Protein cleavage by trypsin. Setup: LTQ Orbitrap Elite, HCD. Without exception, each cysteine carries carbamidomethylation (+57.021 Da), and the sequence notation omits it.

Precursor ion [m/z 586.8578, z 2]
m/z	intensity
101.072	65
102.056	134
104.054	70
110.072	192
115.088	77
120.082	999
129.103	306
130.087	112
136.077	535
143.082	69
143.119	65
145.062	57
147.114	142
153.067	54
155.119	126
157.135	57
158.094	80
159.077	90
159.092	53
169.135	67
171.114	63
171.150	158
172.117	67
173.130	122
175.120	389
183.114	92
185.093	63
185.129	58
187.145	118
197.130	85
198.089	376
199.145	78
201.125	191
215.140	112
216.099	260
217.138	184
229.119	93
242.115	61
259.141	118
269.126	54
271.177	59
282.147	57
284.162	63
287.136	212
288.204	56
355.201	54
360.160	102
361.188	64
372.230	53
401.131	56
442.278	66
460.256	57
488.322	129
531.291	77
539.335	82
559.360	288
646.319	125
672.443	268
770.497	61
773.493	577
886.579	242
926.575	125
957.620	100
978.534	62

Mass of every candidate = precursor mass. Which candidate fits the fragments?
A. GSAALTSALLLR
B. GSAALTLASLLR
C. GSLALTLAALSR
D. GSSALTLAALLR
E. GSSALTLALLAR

(B)
Matched b and y ion counts: 9 for A, 11 for B, 2 for C, 3 for D and 2 for E.

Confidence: confident, 99%
Peak identities:
773.493	y7
175.120	y1
198.089	b3-H2O
559.360	y5
672.443	y6
216.099	b3
886.579	y8
287.136	b4
488.322	y4
259.141	a4
957.620	y9
158.094	y1-NH3
271.177	y2-NH3
145.062	b2
288.204	y2
269.126	b4-H2O
Another precursor seems to contribute: SAYVTTTEFLDAVADR (3+, m/z 586.96): b2 159.077, y3 361.188, y4 460.256, y5 531.291, y6 646.319